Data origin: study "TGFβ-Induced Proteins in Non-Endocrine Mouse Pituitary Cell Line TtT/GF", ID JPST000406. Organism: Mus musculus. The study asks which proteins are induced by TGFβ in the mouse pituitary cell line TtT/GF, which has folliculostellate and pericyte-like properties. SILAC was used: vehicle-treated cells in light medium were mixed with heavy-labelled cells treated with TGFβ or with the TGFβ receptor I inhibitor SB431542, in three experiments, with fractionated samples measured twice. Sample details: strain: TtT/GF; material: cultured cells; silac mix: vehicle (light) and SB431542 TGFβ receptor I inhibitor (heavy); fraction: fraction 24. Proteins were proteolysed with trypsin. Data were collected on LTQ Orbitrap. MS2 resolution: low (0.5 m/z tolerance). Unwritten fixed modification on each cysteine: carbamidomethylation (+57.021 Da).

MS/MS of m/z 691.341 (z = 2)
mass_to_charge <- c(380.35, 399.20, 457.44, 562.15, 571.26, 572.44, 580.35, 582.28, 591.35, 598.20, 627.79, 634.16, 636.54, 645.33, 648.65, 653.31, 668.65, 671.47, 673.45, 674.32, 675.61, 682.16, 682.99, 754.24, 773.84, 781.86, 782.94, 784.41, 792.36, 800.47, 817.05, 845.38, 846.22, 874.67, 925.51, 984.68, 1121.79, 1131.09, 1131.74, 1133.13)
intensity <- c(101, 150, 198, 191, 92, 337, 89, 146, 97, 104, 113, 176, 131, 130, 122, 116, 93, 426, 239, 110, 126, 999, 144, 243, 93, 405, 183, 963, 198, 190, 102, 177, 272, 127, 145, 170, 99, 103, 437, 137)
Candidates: {"FTYSVLVDGCSK(+6)": 0.85, "anything else": 0.15}
Calculated monoisotopic mass: 1380.6691 Da
Matched intensity: 40%
Cleavages seen: 4 of 11
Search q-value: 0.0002
From protein: Collagen alpha-2(I) chain (Col1a2, Q01149)
Protein positions: 1314-1325
Precursor neutral mass: 1380.667 Da
Residues the ladder does not order: F1-V5, G9-K12
Fragment assignments: {"precursor-H2O++": 682.16, "y7": 784.41, "y6": 671.47, "y5": 572.44, "y4": 457.44, "b8": 925.51, "y6-H2O": 653.31, "b5": 598.20, "b5-H2O": 580.35}